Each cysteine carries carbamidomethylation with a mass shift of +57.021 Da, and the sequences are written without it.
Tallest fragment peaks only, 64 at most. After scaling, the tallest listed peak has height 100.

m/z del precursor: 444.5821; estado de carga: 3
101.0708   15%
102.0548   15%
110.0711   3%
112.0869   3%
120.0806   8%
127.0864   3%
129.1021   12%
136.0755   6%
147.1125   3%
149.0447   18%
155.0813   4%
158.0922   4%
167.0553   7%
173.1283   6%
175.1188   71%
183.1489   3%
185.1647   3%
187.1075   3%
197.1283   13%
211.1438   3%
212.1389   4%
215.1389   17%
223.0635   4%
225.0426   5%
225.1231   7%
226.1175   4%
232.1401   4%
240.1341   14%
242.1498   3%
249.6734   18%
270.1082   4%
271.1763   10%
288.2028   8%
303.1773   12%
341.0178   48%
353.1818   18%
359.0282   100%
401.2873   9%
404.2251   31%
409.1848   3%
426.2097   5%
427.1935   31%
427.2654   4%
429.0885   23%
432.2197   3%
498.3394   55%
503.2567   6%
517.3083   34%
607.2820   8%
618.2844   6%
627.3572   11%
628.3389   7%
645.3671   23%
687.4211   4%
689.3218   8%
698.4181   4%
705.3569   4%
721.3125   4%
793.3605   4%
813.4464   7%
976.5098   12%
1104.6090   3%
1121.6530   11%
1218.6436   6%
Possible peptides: {"INKYDAEPLLR": 0.99}
Mods: none
Molecular formula: C60H98N16O18
Monoisotopic mass: 1330.7245 Da
Share of listed intensity explained: 31%
Bonds covered: 10 of 10
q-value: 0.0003
Neutral mass: 1330.724 Da
Order not fixed by the main ion series: none
Fragment matches: 102.0548 imm(E), 112.0869 imm(R-NH3), 136.0755 imm(Y), 158.0922 y1-NH3, 175.1188 y1, 249.6734 y4^2, 271.1763 y2-NH3, 288.2028 y2, 353.1818 b6^2, 401.2873 y3, 498.3394 y4, 698.4181 y6, 705.3569 b6, 813.4464 y7, 976.5098 y8, 1104.6090 y9, 1218.6436 y10

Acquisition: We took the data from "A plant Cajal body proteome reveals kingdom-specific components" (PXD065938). The biological source of the sample is Nicotiana benthamiana. Conditions of this sample: material: leaf nuclear fractions and isolated Cajal bodies; extract: fluorescence-activated sorted nuclei and particles, crosslink reversed; method: label-free, Orbitrap Exploris 480, top20 HCD; pooled peak list. Enzyme: trypsin. Multiply charged fragments may be listed at their singly charged m/z, since the data were charge-deconvoluted.